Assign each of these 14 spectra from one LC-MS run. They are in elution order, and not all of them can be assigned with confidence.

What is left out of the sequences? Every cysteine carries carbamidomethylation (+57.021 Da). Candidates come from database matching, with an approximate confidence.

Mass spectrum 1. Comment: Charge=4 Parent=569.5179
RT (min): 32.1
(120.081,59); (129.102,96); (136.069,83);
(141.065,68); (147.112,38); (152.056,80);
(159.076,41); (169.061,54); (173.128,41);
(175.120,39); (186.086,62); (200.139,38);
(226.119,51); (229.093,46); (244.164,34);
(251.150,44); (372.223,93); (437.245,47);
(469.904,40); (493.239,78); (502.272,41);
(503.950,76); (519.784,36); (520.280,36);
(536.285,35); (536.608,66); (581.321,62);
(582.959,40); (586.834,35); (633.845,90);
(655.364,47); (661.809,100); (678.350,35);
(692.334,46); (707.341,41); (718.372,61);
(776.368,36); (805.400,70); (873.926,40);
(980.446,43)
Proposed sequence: ANNIHSS(ph)PSFTHLDKSSPQK, very low or ANNIHSSPS(ph)FTHLDKSSPQK, very low or ANNIHS(ph)SPSFTHLDKSSPQK, very low or ANNIHSSPSFTHLDKSS(ph)PQK, very low
Too few site-determining ions to place the modification firmly.
Identified fragments, taking the likeliest candidate:
* 120.081 = immonium F
* 129.102 = y1-H2O
* 147.112 = y1
* 169.061 = b2-NH3
* 186.086 = b2
* 372.223 = y3
* 520.280 = y9++

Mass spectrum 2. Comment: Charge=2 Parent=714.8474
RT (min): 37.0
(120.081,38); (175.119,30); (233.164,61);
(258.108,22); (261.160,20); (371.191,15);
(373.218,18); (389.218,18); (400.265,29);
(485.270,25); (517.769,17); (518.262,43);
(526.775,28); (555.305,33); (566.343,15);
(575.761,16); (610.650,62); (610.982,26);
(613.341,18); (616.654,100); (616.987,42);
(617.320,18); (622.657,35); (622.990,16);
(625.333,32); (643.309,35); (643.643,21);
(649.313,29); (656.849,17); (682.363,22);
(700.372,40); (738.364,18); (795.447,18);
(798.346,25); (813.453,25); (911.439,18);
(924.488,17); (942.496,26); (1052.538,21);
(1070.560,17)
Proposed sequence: FIQELSGSS(ph)PKR, moderate or FIQELSGS(ph)SPKR, very low
Too few site-determining ions to place the modification firmly.
From protein: Transcription factor AP-4 (TFAP4, Q01664)
Identified fragments, taking the likeliest candidate:
* 120.081 = immonium F
* 175.119 = y1
* 233.164 = a2
* 261.160 = b2
* 371.191 = int IQE
* 389.218 = b3
* 400.265 = y3
* 518.262 = b4
* 575.761 = y10-H2O++
* 613.341 = b5-H2O
* 700.372 = b6-H2O
* 798.346 = y7
* 813.453 = y8-H3PO4
* 911.439 = y8
* 942.496 = y9-H3PO4
* 1070.560 = y10-H3PO4

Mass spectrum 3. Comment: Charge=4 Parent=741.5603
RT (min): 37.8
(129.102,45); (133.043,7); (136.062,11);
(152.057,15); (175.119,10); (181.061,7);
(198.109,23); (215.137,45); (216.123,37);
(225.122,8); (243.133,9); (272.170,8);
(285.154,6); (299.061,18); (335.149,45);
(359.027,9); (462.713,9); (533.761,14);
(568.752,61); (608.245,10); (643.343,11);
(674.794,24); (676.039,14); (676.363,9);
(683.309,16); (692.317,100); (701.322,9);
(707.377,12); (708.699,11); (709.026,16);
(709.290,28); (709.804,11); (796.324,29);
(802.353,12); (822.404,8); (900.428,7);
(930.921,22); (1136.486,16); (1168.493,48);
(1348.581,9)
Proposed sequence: ELSQCNCIDLSKS(ph)PDPDKSTGTDCR, low or ELSQCNCIDLS(ph)KSPDPDKSTGTDCR, very low
Too few site-determining ions to place the modification firmly.
From protein: Terminal uridylyltransferase 4 (TUT4, Q5TAX3)
Identified fragments, taking the likeliest candidate:
* 133.043 = immonium C(cam)
* 175.119 = y1
* 215.137 = a2
* 225.122 = b2-H2O
* 243.133 = b2
* 335.149 = y2
* 462.713 = y8++
* 568.752 = y10++
* 608.245 = y5
* 674.794 = y12++
* 709.290 = y6
* 796.324 = y7
* 930.921 = y17-H3PO4++
* 1136.486 = y10
* 1348.581 = y12

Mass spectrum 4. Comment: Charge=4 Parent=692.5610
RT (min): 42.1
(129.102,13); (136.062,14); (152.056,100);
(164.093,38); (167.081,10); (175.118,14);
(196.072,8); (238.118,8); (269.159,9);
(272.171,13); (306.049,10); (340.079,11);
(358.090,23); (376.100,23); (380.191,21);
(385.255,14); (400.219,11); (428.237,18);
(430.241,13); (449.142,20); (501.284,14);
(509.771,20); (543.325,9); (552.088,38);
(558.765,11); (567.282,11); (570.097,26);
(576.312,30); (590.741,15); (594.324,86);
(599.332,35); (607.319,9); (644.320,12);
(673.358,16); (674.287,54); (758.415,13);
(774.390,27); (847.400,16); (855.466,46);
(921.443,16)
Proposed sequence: S(ph)PS(ph)PPTQHTGQPPGQPSAPSQLSAPR, moderate or S(ph)PSPPTQHT(ph)GQPPGQPSAPSQLSAPR, very low or S(ph)PSPPT(ph)QHTGQPPGQPSAPSQLSAPR, very low
Too few site-determining ions to place the modification firmly.
From protein: Rho GTPase-activating protein 17 (ARHGAP17, Q68EM7)
Identified fragments, taking the likeliest candidate:
* 167.081 = b2-H3PO4
* 175.118 = y1
* 272.171 = y2
* 428.237 = y8++
* 430.241 = y4
* 543.325 = y5
* 590.741 = b11-H3PO4++
* 758.415 = y7
* 855.466 = y8

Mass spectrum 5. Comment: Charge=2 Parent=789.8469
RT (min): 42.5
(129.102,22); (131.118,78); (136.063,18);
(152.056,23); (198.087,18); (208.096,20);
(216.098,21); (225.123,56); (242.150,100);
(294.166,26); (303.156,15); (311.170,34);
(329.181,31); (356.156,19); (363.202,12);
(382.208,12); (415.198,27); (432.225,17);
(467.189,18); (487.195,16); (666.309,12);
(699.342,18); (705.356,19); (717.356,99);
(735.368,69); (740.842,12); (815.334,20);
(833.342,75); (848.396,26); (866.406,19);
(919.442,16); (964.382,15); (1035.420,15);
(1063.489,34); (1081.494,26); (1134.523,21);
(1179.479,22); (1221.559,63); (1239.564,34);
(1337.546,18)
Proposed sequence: LQSAGSAMPTSSS(ph)FK, moderate or LQSAGSAMPTSS(ph)SFK, very low or LQSAGSAMPTS(ph)SSFK, very low
Too few site-determining ions to place the modification firmly.
From protein: Centrosomal protein of 170 kDa (CEP170, Q5SW79)
Identified fragments, taking the likeliest candidate:
* 129.102 = y1-H2O
* 198.087 = int QS-H2O
* 216.098 = int QS
* 225.123 = b2-NH3
* 242.150 = b2
* 311.170 = b3-H2O
* 329.181 = b3
* 363.202 = y3-H3PO4
* 382.208 = b4-H2O
* 735.368 = y7-H3PO4
* 815.334 = y7-H2O
* 833.342 = y7
* 866.406 = y8-H3PO4
* 964.382 = y8
* 1035.420 = y9
* 1081.494 = y11-H3PO4
* 1179.479 = y11
* 1239.564 = y13-H3PO4
* 1337.546 = y13

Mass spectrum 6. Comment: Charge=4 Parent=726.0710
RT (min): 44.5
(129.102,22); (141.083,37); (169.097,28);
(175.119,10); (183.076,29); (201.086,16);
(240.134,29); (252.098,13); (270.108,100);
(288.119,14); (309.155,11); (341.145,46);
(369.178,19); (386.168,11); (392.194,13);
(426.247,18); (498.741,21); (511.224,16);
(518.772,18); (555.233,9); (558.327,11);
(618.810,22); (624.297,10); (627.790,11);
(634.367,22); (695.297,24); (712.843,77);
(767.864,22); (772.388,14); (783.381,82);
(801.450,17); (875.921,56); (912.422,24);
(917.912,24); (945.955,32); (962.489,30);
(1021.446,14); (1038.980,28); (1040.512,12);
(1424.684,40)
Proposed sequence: (ac)-SASAPAAEGEGT(ph)PTQPASEKEPEMPGPR, high
Monoisotopic mass: 2900.2535 Da
Share of listed intensity explained: 66%
Bond coverage: 9 of 27
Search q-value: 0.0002
From protein: Protein DEK (DEK, P35659)
Identified fragments:
* 169.097 = int AP
* 175.119 = y1
* 183.076 = b2-H2O
* 201.086 = b2
* 240.134 = int APA
* 270.108 = b3-H2O
* 288.119 = b3
* 341.145 = b4-H2O
* 369.178 = int PAAE
* 392.194 = y7++
* 426.247 = y4
* 712.843 = y13++
* 767.864 = y14-H2O++
* 783.381 = y7
* 875.921 = y16++
* 912.422 = y8
* 945.955 = y18-H3PO4++
* 1038.980 = y20-H3PO4++
* 1040.512 = y9
* 1424.684 = y13

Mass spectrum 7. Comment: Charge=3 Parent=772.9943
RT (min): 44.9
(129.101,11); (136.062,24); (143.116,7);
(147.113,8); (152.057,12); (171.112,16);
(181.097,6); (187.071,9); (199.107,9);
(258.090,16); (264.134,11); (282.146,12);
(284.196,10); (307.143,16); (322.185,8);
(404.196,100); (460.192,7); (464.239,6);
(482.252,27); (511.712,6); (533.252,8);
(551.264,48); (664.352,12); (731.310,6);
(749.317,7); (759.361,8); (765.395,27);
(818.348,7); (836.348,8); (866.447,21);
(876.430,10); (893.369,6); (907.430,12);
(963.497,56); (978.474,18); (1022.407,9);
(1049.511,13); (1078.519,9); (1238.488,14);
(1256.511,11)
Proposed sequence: SS(ph)PSHSTTSGETDPTTIFPCK, low or SSPS(ph)HSTTSGETDPTTIFPCK, very low or SSPSHS(ph)TTSGETDPTTIFPCK, very low or S(ph)SPSHSTTSGETDPTTIFPCK, very low
Too few site-determining ions to place the modification firmly.
Identified fragments, taking the likeliest candidate:
* 129.101 = y1-H2O
* 147.113 = y1
* 171.112 = int PT-CO
* 181.097 = int PT-H2O
* 187.071 = int GE
* 199.107 = int PT
* 258.090 = int PC
* 307.143 = y2
* 404.196 = y3
* 482.252 = y8++
* 533.252 = y4-H2O
* 551.264 = y4
* 664.352 = y5
* 765.395 = y6
* 866.447 = y7
* 963.497 = y8
* 1078.519 = y9
* 1256.511 = b13-H3PO4

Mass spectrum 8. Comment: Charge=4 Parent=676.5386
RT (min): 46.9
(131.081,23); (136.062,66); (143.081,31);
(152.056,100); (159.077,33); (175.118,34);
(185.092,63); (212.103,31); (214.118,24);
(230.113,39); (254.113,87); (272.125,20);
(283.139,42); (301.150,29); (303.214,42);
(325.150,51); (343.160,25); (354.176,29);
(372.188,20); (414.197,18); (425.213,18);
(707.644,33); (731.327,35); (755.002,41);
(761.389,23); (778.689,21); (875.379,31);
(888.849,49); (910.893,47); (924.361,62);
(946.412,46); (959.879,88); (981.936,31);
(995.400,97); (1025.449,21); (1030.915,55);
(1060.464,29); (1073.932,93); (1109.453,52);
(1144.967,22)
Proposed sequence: AASAAAASAAAAS(ph)AASGS(ph)PGPGEGSAGGEKR, very low or AASAAAASAAAASAAS(ph)GS(ph)PGPGEGSAGGEKR, very low or AASAAAAS(ph)AAAASAASGS(ph)PGPGEGSAGGEKR, very low or AASAAAASAAAAS(ph)AAS(ph)GSPGPGEGSAGGEKR, very low
Too few site-determining ions to place the modification firmly.
Identified fragments, taking the likeliest candidate:
* 143.081 = b2
* 175.118 = y1
* 212.103 = b3-H2O
* 230.113 = b3
* 283.139 = b4-H2O
* 301.150 = b4
* 303.214 = y2
* 354.176 = b5-H2O
* 372.188 = b5
* 425.213 = b6-H2O
* 761.389 = y8

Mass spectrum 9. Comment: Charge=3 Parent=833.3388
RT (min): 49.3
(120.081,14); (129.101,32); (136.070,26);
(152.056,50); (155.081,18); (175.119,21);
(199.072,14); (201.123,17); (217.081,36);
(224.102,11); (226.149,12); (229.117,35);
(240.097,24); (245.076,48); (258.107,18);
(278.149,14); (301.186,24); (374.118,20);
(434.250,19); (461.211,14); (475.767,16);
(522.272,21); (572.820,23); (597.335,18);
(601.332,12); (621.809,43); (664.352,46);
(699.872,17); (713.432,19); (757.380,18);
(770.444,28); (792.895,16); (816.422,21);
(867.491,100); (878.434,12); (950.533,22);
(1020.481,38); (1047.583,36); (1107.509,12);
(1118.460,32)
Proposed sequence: DEEQS(ph)EADAGSGPPT(ph)PGPTTLGPK, moderate or DEEQSEADAGS(ph)GPPT(ph)PGPTTLGPK, very low
Too few site-determining ions to place the modification firmly.
From protein: Helicase SRCAP (SRCAP, Q6ZRS2)
Identified fragments, taking the likeliest candidate:
* 129.101 = y1-H2O
* 155.081 = int GP
* 217.081 = a2
* 240.097 = int EQ-H2O
* 245.076 = b2
* 258.107 = int EQ
* 301.186 = y3
* 374.118 = b3
* 434.250 = y9++
* 475.767 = y10-H3PO4++
* 572.820 = y12-H3PO4++
* 601.332 = y13-H3PO4++
* 621.809 = y12++
* 770.444 = y8
* 867.491 = y9
* 950.533 = y10-H3PO4
* 1047.583 = y11-H3PO4
* 1118.460 = y22-H2O++

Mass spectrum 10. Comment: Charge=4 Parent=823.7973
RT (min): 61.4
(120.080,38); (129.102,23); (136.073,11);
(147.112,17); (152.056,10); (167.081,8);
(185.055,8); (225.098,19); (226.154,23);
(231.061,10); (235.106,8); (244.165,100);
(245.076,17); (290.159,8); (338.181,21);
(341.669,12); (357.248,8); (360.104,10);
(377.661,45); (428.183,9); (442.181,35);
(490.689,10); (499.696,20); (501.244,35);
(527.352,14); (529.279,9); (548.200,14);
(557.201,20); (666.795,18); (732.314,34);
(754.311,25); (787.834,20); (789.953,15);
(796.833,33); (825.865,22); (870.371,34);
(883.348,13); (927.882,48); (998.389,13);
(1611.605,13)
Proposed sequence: HSIYS(ph)S(ph)DEDDEDFEMCDHDYDGLLPK, high
Monoisotopic mass: 3291.1611 Da
Share of listed intensity explained: 61%
Bond coverage: 12 of 25
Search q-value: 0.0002
From protein: Transcriptional activator Myb (MYB, P10242)
Identified fragments:
* 120.080 = immonium F
* 129.102 = y1-H2O
* 147.112 = y1
* 225.098 = b2
* 226.154 = y2-H2O
* 231.061 = int DD
* 244.165 = y2
* 245.076 = int DE
* 338.181 = b3
* 357.248 = y3
* 360.104 = int DED
* 501.244 = b4
* 527.352 = y5
* 666.795 = y11++
* 732.314 = y12++
* 787.834 = y13-H2O++
* 796.833 = y13++
* 870.371 = y14++
* 927.882 = y15++

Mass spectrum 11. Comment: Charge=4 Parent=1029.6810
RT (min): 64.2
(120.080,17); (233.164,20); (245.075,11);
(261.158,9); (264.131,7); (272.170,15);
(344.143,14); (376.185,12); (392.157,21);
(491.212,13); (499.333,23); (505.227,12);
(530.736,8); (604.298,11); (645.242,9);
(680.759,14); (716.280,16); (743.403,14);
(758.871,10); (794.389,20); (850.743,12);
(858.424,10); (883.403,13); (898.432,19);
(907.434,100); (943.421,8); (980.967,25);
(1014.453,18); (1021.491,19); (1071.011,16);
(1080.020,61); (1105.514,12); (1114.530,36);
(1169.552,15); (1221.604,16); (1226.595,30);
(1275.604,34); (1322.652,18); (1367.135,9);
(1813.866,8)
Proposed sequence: IFDEVMGCFSDS(ph)PPQS(ph)PTFPEAGHTSLYDEDKVPR, moderate or IFDEVMGCFS(ph)DSPPQS(ph)PTFPEAGHTSLYDEDKVPR, very low
Too few site-determining ions to place the modification firmly.
From protein: Acetyl-CoA carboxylase 1 (ACACA, Q13085)
Identified fragments, taking the likeliest candidate:
* 120.080 = immonium F
* 233.164 = a2
* 245.075 = int DE
* 261.158 = b2
* 272.170 = y2
* 344.143 = int DEV
* 376.185 = b3
* 491.212 = int FDEV
* 499.333 = y4
* 505.227 = b4
* 604.298 = b5
* 743.403 = y6
* 758.871 = y13++
* 794.389 = y14++
* 858.424 = y7
* 883.403 = y23+++
* 898.432 = y16-H2O++
* 907.434 = y16++
* 980.967 = y17++
* 1021.491 = y8
* 1071.011 = y19-H2O++
* 1080.020 = y19++
* 1114.530 = y20-H3PO4++
* 1221.604 = y10
* 1275.604 = y23-H3PO4++
* 1322.652 = y11
* 1813.866 = y16

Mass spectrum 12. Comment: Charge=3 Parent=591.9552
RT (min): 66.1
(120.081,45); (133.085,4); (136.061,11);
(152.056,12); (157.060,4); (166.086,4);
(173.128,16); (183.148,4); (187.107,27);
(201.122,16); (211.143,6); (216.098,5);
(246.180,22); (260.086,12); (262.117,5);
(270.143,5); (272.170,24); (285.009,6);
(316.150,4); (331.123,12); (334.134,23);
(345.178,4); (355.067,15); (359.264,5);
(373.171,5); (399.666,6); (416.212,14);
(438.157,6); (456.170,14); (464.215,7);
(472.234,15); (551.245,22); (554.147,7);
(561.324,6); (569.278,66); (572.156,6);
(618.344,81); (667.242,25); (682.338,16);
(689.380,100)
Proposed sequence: S(ph)SSETILSSLAGSDIVK, low or SS(ph)SETILSSLAGSDIVK, very low or SSS(ph)ETILSSLAGSDIVK, very low
Too few site-determining ions to place the modification firmly.
From protein: Cerebellar degeneration-related protein 2 (CDR2, Q01850)
Identified fragments, taking the likeliest candidate:
* 157.060 = b2-H3PO4
* 216.098 = int AGS
* 246.180 = y2
* 260.086 = int GSD
* 316.150 = int SDI
* 331.123 = int AGSD
* 359.264 = y3
* 373.171 = int GSDI
* 554.147 = b5-H2O
* 561.324 = y5
* 572.156 = b5
* 618.344 = y6
* 689.380 = y7

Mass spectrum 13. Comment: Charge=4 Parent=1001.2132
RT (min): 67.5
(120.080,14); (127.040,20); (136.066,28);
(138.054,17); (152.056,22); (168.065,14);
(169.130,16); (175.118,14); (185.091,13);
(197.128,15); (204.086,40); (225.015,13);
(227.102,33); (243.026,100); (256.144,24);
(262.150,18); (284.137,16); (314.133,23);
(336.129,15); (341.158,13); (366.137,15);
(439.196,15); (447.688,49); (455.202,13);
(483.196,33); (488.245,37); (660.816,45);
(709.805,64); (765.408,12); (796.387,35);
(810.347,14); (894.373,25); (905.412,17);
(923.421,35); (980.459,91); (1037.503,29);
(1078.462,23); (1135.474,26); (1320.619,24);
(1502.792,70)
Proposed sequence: (pyro)-QSHFPETLGPPSASSPESPVLAASPEPWGPSPAAS(ph)PESR, high
Monoisotopic mass: 4000.8157 Da
Share of listed intensity explained: 58%
Bond coverage: 11 of 38
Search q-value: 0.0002
From protein: Chromosome alignment-maintaining phosphoprotein 1 (CHAMP1, Q96JM3)
Identified fragments:
* 120.080 = immonium F
* 175.118 = y1
* 185.091 = int PS
* 197.128 = int PV
* 227.102 = int PE
* 256.144 = int PW-CO
* 262.150 = y2
* 284.137 = int PW
* 314.133 = int SPE
* 336.129 = b3
* 341.158 = int PWG
* 447.688 = y8++
* 455.202 = a4
* 483.196 = b4
* 488.245 = y4
* 660.816 = y13-H3PO4++
* 709.805 = y13++
* 796.387 = y8-H3PO4
* 810.347 = b7
* 894.373 = y8
* 905.412 = b8-H2O
* 923.421 = b8
* 1037.503 = y11-H3PO4
* 1078.462 = y10
* 1135.474 = y11
* 1320.619 = y13-H3PO4

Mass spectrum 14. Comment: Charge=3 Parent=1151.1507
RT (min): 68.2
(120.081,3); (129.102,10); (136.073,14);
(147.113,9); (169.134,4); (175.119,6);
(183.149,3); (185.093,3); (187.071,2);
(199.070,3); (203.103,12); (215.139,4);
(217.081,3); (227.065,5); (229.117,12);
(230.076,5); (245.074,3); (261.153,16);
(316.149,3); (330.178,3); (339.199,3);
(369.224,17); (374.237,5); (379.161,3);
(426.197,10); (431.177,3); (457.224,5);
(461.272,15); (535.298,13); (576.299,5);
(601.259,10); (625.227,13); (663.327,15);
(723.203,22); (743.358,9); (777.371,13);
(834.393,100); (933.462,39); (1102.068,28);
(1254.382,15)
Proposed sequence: LDLDSSTASFDPPSDMDS(ph)EAEDLVGNSDSLNK, very low or LDLDSSTAS(ph)FDPPSDMDSEAEDLVGNSDSLNK, very low or LDLDSS(ph)TASFDPPSDMDSEAEDLVGNSDSLNK, very low or LDLDSSTASFDPPS(ph)DMDSEAEDLVGNSDSLNK, very low
Too few site-determining ions to place the modification firmly.
Identified fragments, taking the likeliest candidate:
* 120.081 = immonium F
* 129.102 = y1-H2O
* 147.113 = y1
* 185.093 = int PS
* 217.081 = int ED-CO
* 227.065 = int ED-H2O
* 229.117 = b2
* 245.074 = int ED
* 261.153 = y2
* 316.149 = int LDS
* 374.237 = y3
* 431.177 = int DLDS
* 457.224 = b4
* 461.272 = y4
* 576.299 = y5
* 663.327 = y6
* 777.371 = y7
* 834.393 = y8
* 933.462 = y9

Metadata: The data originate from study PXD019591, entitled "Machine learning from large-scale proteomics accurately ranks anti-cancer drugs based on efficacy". Sample origin: Homo sapiens. Proteins were proteolysed with trypsin. Instrument used: Q Exactive Plus.